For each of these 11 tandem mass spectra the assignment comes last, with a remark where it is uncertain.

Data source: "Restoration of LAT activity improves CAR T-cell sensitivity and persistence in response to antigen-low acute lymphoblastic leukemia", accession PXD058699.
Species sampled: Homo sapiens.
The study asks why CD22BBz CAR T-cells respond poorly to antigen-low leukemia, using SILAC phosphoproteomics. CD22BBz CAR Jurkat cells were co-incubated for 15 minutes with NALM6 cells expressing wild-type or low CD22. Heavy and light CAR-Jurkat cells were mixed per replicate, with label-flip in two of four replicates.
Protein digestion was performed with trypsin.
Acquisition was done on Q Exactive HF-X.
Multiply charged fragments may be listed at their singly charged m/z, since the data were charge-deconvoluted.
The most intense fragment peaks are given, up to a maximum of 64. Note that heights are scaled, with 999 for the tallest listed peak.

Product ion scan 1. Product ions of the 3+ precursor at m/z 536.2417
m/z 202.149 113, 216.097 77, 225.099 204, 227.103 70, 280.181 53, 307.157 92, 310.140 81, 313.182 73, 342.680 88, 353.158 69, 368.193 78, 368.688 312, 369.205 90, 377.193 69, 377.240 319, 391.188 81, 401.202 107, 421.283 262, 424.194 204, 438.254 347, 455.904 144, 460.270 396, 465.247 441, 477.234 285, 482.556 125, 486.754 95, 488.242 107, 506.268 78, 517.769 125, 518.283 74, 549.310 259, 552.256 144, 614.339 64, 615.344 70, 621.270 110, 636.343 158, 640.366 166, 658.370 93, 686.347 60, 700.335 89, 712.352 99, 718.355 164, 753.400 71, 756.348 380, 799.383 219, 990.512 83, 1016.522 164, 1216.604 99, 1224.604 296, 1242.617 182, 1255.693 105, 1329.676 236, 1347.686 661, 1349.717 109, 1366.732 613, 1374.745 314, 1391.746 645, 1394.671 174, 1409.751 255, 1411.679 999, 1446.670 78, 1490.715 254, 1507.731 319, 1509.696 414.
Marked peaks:
280.181	y2 +EK[Label:2H(4)]
756.348	y6
225.099	b2 +HS
353.158	b3 +Q
424.194	b4 +A
552.256	b5 +Q
460.270	y4-H3PO4
658.370	y6-H3PO4
686.347	y12-H3PO4^2+
621.270	b6-H3PO4
753.400	b7-H3PO4
Best match: HSQAQS[Phospho]K[Label:2H(4)]PTT[Phospho]PEK[Label:2H(4)]
Certainty: 0.90
Other contenders: HSQAQS[Phospho]K[Label:2H(4)]PT[Phospho]TPEK[Label:2H(4)] (confidence 0.10)

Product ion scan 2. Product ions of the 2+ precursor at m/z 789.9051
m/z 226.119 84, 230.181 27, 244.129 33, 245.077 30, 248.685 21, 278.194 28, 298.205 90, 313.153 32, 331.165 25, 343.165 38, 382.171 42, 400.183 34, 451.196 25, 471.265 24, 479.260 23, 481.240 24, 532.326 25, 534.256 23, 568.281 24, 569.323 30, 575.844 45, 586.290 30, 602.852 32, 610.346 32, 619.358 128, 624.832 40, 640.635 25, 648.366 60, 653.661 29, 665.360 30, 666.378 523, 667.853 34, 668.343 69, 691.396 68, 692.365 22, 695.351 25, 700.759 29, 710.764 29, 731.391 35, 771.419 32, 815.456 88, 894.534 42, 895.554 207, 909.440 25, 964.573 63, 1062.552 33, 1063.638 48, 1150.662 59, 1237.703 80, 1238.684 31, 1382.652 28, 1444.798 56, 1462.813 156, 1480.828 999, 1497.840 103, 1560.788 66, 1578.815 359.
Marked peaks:
298.205	y2 +FK[Label:2H(4)]
569.323	y5 +PSS
666.378	y6 +P
895.554	y8 +PK[Label:2H(4)]
1062.552	y9 +S[Phospho]
624.832	y11^2+ +SV
668.343	y12^2+ +S
244.129	b3 +GSV
331.165	b4 +S
648.366	y6-H2O
964.573	y9-H3PO4
1063.638	y10-H3PO4
532.326	y10-H3PO4^2+
1150.662	y11-H3PO4
575.844	y11-H3PO4^2+
1237.703	y12-H3PO4
619.358	y12-H3PO4^2+
226.119	b3-H2O
313.153	b4-H2O
400.183	b5-H2O
586.290	b7-H3PO4
815.456	b9-H3PO4
1578.815	p
230.181	int PK[Label:2H(4)]
Best match: GSVSSVS[Phospho]PK[Label:2H(4)]PPSSFK[Label:2H(4)]
Certainty: 0.99

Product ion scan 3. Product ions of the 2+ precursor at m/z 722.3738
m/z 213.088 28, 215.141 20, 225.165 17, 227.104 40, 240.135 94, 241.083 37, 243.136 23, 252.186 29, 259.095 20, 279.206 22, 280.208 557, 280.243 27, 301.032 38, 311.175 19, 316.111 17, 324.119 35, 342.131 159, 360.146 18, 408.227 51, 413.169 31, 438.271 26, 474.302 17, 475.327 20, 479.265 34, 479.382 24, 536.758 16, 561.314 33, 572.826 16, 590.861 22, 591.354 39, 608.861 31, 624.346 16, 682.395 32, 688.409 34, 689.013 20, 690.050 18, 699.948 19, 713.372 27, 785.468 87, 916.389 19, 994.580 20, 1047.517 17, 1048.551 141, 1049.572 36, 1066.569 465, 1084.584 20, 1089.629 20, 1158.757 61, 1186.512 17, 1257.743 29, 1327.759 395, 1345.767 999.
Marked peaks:
280.208	y2 +VR[Label:13C(6)]
591.354	y5 +PVD
688.409	y6 +P
785.468	y7 +P
474.302	y8^2+ +R[Label:13C(6)]
608.861	y11-H3PO4^2+
561.314	b5-H3PO4
1066.569	b10-H3PO4
713.372	p-H2O^2+
Best match: ESIS[Phospho]R[Label:13C(6)]PPPVDVR[Label:13C(6)]
Certainty: 0.70
Other contenders: ES[Phospho]ISR[Label:13C(6)]PPPVDVR[Label:13C(6)] (confidence 0.25)

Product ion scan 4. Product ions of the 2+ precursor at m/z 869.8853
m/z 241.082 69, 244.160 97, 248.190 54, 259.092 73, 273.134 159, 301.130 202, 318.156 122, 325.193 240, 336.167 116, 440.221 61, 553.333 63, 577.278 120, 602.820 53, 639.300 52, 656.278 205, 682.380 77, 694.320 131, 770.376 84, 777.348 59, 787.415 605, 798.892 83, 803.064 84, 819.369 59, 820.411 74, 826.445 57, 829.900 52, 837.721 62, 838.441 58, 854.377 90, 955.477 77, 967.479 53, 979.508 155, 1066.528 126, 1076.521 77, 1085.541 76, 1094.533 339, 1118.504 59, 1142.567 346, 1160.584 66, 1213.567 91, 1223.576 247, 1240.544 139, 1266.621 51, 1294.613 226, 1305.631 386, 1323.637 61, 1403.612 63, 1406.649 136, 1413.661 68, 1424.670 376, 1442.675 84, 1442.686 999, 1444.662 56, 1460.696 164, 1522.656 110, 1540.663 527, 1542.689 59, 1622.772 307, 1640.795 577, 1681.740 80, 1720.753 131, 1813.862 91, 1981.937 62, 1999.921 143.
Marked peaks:
325.193	y3 +GSR[Label:13C(6)]
440.221	y4 +D
577.278	y5 +H
787.415	y7 +PL
1240.544	y11
1403.612	y12 +Y
1540.663	y13 +H
819.369	y14^2+ +P
336.167	b3 +TPH
1085.541	y10-H3PO4
1142.567	y11-H3PO4
1305.631	y12-H3PO4
1442.686	y13-H3PO4
1522.656	y13-H2O
318.156	b3-H2O
854.377	b8-H3PO4
273.134	int HY-CO
301.130	int HY
Best match: TPHYGSQT[Phospho]PLHDGSR[Label:13C(6)]
Certainty: 0.90
Other contenders: TPHYGS[Phospho]QTPLHDGSR[Label:13C(6)] (confidence 0.10)

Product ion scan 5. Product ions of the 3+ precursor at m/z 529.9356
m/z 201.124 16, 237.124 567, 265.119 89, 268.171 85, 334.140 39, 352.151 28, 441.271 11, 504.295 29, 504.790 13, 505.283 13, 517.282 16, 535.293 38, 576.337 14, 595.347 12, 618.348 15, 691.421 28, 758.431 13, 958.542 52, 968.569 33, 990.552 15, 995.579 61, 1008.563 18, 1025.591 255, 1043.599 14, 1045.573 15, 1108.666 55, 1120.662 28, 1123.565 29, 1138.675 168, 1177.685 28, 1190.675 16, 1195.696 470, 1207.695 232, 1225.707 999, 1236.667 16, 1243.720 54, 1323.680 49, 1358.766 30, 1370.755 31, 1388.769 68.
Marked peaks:
268.171	y2 +SR[Label:13C(6)]
1123.565	y10
1323.680	y12 +SL
265.119	b2 +TY
352.151	b3 +S
535.293	y5-H3PO4
441.271	y8-H3PO4^2+
968.569	y9-H3PO4
1025.591	y10-H3PO4
1138.675	y11-H3PO4
1225.707	y12-H3PO4
1388.769	y13-H3PO4
334.140	b3-H2O
237.124	a2
201.124	int SL
Best match: TYSLGSALR[Label:13C(6)]PS[Phospho]TSR[Label:13C(6)]
Certainty: 0.50
Other contenders: TYSLGSALR[Label:13C(6)]PST[Phospho]SR[Label:13C(6)] (confidence 0.45); TYSLGSALR[Label:13C(6)]PSTS[Phospho]R[Label:13C(6)] (confidence 0.05)

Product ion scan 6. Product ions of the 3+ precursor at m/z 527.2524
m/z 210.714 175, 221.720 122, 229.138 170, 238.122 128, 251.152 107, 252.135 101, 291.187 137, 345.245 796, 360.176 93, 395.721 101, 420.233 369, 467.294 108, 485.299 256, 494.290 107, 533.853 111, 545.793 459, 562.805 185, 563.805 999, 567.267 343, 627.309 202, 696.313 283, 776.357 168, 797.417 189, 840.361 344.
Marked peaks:
345.245	y3 +PPK[Label:2H(4)]
627.309	y5 +TT[Phospho]
797.417	y7 +GI
291.187	b2 +R[Label:13C(6)]Q
420.233	b3 +E
567.267	b4 +M[Oxidation]
696.313	b5 +E
840.361	b7 +SG
Best match: R[Label:13C(6)]QEM[Oxidation]ESGITT[Phospho]PPK[Label:2H(4)]
Certainty: 0.70
Other contenders: R[Label:13C(6)]QEM[Oxidation]ESGIT[Phospho]TPPK[Label:2H(4)] (confidence 0.25)

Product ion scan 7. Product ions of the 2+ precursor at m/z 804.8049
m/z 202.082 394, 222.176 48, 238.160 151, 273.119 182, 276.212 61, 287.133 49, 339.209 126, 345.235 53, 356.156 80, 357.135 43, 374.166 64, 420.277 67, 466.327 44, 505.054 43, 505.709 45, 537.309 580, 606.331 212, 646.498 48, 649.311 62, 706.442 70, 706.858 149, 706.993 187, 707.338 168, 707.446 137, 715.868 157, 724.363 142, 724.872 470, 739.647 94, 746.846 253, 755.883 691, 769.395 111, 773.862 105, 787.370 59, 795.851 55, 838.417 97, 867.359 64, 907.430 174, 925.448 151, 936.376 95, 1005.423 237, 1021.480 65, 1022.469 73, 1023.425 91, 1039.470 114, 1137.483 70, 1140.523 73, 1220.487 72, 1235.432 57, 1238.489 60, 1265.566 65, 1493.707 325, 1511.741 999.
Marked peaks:
238.160	y2 +GR[Label:13C(6)]
339.209	y3 +T
537.309	y5 +PT
202.082	b2 +SN
273.119	b3 +A
374.166	b4 +T
606.331	y6-H3PO4
769.395	y7-H3PO4
1023.425	y9-H3PO4
356.156	b4-H2O
287.133	int NAT
Best match: SNATNSS[Phospho]YS[Phospho]PTTGR[Label:13C(6)]
Certainty: 0.70
Other contenders: SNATNS[Phospho]SYS[Phospho]PTTGR[Label:13C(6)] (confidence 0.25)

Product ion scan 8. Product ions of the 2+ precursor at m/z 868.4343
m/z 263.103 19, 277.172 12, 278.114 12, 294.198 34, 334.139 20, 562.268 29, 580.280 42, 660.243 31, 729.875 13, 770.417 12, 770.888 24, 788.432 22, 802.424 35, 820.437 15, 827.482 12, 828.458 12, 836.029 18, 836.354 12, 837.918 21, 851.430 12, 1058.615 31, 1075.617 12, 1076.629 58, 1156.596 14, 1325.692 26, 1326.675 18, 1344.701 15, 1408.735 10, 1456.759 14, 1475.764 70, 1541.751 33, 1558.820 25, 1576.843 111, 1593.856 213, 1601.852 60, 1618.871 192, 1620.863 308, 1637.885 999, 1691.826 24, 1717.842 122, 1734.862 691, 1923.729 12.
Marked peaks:
827.482	y7
1156.596	y9 +S[Phospho]R[Label:13C(6)]
277.172	b2 +R[Label:13C(6)]N
580.280	b5 +STD
1058.615	y9-H3PO4
1475.764	y13-H3PO4
562.268	b5-H2O
Best match: R[Label:13C(6)]NSTDS[Phospho]R[Label:13C(6)]PVSVTYR[Label:13C(6)]
Certainty: 0.35
Other contenders: R[Label:13C(6)]NS[Phospho]TDSR[Label:13C(6)]PVSVTYR[Label:13C(6)] (confidence 0.30); R[Label:13C(6)]NST[Phospho]DSR[Label:13C(6)]PVSVTYR[Label:13C(6)] (confidence 0.10); another sequence or form (confidence 0.25)

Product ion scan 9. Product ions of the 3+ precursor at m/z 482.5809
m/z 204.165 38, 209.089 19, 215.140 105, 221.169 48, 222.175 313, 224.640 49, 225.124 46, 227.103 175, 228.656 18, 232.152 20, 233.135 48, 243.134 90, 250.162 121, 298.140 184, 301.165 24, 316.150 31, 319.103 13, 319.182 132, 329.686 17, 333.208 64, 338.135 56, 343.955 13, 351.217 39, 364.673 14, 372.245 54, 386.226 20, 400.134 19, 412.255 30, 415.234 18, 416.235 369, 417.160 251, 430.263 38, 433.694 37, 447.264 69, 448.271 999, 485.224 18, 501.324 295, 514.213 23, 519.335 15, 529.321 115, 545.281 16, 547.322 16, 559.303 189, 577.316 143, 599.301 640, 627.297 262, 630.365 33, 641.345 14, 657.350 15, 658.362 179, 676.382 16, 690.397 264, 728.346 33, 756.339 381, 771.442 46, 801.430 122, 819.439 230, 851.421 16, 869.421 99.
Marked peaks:
222.175	y2 +AK[Label:2H(4)]
351.217	y3 +E
448.271	y4 +P
224.640	y4^2+
577.316	y5 +E
690.397	y6 +L
819.439	y7 +E
250.162	b2 +SR[Label:13C(6)]
417.160	b3 +S[Phospho]
514.213	b4 +P
627.297	b5 +L
756.339	b6 +E
869.421	b7 +L
204.165	y2-H2O
333.208	y3-H2O
430.263	y4-H2O
559.303	y5-H2O
801.430	y7-H2O
232.152	b2-H2O
233.135	b2-NH3
319.182	b3-H3PO4
400.134	b3-NH3
416.235	b4-H3PO4
529.321	b5-H3PO4
658.362	b6-H3PO4
329.686	b6-H3PO4^2+
771.442	b7-H3PO4
851.421	b7-H2O
386.226	b7-H3PO4^2+
599.301	a5
728.346	a6
215.140	int LE-CO
225.124	int LE-H2O
227.103	int EP
243.134	int LE
298.140	int PEA
Best match: SR[Label:13C(6)]S[Phospho]PLELEPEAK[Label:2H(4)]
Certainty: 0.98

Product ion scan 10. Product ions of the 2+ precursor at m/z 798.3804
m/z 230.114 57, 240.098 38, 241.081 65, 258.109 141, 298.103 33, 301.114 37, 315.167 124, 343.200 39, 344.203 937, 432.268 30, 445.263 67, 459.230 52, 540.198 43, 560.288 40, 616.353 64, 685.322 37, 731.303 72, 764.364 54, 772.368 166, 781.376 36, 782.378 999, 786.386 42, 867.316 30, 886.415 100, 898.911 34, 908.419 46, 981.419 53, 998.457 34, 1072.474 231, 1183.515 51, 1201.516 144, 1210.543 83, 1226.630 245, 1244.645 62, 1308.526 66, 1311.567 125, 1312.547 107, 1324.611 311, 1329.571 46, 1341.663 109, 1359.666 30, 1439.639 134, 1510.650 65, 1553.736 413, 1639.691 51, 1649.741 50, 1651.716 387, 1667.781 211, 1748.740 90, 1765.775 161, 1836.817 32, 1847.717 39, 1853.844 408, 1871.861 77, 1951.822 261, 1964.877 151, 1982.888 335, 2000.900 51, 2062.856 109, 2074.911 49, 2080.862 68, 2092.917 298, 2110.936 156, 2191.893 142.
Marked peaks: no ion series assigned
Best match: no reliable match

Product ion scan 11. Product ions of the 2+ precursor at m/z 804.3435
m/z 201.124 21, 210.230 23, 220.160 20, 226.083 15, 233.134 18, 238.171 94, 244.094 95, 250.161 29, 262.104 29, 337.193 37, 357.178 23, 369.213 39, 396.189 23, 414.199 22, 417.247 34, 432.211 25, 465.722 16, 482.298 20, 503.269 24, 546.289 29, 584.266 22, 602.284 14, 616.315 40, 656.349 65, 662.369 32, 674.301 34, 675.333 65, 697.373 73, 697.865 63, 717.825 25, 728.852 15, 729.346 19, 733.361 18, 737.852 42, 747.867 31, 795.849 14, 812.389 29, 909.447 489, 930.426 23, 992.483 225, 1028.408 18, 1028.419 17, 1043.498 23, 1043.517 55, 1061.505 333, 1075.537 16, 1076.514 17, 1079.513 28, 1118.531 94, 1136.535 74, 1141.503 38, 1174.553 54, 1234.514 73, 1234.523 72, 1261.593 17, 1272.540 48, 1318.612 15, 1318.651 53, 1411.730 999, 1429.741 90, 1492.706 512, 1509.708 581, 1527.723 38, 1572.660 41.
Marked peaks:
238.171	y2 +SK[Label:2H(4)]
369.213	y3 +M
482.298	y4 +L
250.161	b2 +SR[Label:13C(6)]
337.193	b3 +S
220.160	y2-H2O
233.134	b2-NH3
503.269	b5-H3PO4
733.361	b7-H3PO4
1028.419	b9-H3PO4
1141.503	b10-H3PO4
1272.540	b11-H3PO4
Best match: SR[Label:13C(6)]SPS[Phospho]TES[Phospho]QLMSK[Label:2H(4)]
Certainty: 0.60
Other contenders: SR[Label:13C(6)]SPST[Phospho]ES[Phospho]QLMSK[Label:2H(4)] (confidence 0.20); SR[Label:13C(6)]S[Phospho]PSTES[Phospho]QLMSK[Label:2H(4)] (confidence 0.10)